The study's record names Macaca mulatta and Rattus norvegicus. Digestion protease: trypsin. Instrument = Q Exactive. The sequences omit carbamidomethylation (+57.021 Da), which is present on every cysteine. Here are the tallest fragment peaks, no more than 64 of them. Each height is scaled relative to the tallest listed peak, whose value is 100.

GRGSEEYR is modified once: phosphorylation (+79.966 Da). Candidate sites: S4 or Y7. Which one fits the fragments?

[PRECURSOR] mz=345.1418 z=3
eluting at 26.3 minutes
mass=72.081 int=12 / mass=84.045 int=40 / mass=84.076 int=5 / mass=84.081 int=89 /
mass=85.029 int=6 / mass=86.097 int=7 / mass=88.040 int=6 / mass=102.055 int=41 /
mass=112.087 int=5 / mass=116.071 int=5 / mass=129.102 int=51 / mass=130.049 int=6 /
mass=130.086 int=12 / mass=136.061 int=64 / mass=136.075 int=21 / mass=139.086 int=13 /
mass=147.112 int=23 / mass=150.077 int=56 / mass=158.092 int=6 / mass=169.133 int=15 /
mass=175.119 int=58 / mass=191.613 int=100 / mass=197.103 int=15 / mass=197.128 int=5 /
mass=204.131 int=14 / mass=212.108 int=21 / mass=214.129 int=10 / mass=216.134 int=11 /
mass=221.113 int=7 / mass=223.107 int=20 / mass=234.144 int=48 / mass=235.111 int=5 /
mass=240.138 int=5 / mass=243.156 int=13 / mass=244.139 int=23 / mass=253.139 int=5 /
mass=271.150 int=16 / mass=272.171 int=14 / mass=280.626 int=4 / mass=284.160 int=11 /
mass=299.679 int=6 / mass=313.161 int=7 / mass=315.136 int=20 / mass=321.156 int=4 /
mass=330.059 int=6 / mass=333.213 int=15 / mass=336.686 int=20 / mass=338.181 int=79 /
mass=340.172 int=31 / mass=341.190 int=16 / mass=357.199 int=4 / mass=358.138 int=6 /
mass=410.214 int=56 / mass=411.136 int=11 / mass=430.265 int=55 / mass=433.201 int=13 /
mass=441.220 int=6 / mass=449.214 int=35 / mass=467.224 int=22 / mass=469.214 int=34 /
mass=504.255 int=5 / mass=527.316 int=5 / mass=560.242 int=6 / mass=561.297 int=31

The modified residue is S4: GRGS(+79.97)EEYR. With the modification on S4 there is a fit to y_2 at 338.181 and y_3 at 467.224; with it on Y7 there is not.

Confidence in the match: secure
Peak assignments: 84.045 immonium E-H2O, 102.055 immonium E, 112.087 immonium R-NH3, 136.075 immonium Y, 158.092 y_1-NH3, 175.119 y_1, 197.103 b_2-NH3, 214.129 b_2, 235.111 b_5-H3PO4^2, 243.156 a_3, 253.139 b_3-H2O, 271.150 b_3, 321.156 y_2-NH3, 338.181 y_2, 340.172 b_4-H3PO4, 449.214 y_3-H2O, 467.224 y_3, 469.214 b_5-H3PO4